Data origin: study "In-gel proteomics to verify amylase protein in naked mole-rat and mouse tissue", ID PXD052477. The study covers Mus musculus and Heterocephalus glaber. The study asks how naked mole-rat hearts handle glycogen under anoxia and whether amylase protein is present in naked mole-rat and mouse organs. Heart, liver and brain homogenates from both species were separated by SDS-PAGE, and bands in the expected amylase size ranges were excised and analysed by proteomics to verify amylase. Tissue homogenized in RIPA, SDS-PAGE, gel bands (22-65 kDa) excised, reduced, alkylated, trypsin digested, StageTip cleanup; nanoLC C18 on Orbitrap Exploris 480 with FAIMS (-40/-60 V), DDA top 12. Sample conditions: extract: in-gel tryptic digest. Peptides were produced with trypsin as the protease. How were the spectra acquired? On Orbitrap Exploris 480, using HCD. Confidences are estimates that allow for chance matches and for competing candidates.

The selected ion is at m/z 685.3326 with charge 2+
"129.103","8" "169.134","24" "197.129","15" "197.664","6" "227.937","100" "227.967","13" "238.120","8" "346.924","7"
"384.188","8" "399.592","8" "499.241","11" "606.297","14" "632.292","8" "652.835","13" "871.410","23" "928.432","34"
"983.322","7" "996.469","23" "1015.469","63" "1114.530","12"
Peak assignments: [(632.292, "y5"), (871.410, "y8"), (928.432, "y9"), (1015.469, "y10"), (1114.530, "y11"), (606.297, "y12++"), (384.188, "y3-NH3"), (238.120, "b3-H2O"), (169.134, "internal PV-CO"), (197.129, "internal PV")]
First choice: SAPVSGPAAAC[Carbamidomethyl]PER 90%
PTMs: carbamidomethylation on C11 | Precursor mass error: +3.7 ppm | Share of listed intensity explained: 52% | Cleavages seen: 6 of 13 | From protein: Serine protease HTRA1 (Htra1, A0AAX6NX21) | Taxon: Heterocephalus glaber | Order taken from the database: S1-A2, P7-A9, A10-R14